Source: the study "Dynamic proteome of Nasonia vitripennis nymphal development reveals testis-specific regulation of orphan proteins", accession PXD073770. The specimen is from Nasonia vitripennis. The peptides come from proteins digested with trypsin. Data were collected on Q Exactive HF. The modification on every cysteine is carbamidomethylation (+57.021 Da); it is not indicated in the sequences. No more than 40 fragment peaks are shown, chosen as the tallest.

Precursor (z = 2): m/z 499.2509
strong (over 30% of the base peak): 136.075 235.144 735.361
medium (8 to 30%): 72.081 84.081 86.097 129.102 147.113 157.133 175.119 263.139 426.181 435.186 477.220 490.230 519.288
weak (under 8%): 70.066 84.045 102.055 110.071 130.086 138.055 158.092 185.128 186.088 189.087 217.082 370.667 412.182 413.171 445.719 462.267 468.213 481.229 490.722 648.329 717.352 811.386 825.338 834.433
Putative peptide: YVSEGSTVR - firm, 99%
Modified residues: none
Calculated mass: 996.4876 Da
Error: -0.4 ppm
Matched intensity: 68%
Protein's organism: Nasonia vitripennis
Neutral mass: 996.487 Da
Matched peaks: 175.119 (y1); 462.267 (y4); 519.288 (y5); 648.329 (y6); 735.361 (y7); 834.433 (y8); 263.139 (b2); 158.092 (y1-NH3); 717.352 (y7-H2O); 235.144 (a2); 189.087 (int ST); 217.082 (int SE); 72.081 (immonium V); 84.045 (immonium E-H2O); 102.055 (immonium E); 136.075 (immonium Y)